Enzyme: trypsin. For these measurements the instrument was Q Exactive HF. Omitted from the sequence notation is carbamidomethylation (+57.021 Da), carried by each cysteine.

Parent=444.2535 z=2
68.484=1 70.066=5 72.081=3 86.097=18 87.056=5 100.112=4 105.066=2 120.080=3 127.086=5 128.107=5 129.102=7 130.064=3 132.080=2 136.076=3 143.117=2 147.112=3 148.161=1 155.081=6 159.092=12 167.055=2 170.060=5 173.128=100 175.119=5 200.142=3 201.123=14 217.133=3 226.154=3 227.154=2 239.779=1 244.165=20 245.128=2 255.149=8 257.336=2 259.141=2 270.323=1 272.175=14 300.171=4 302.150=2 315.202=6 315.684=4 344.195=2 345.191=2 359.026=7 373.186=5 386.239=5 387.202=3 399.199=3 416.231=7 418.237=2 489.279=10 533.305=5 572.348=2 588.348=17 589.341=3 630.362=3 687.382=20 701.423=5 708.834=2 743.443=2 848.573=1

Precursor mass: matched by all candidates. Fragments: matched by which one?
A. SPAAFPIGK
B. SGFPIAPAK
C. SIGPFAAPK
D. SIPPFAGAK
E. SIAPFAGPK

Option: C; peptide: SIGPFAAPK. A count of matched b and y ions gives 1 for A, 4 for B, 10 for C, 4 for D and 5 for E.

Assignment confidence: 99%
Marked peaks: 70.066: imm. P, 86.097: imm. L/I, 120.080: imm. F, 127.086: GP-CO internal, 129.102: y1-H2O, 147.112: y1, 155.081: GP internal, 173.128: a2, 201.123: b2, 217.133: PF-CO internal, 226.154: y2-H2O, 244.165: y2, 245.128: PF internal, 302.150: GPF internal, 315.202: y3, 315.684: y6^2, 344.195: y7^2, 373.186: GPFA internal, 386.239: y4, 387.202: PFAA internal, 533.305: y5, 630.362: y6, 687.382: y7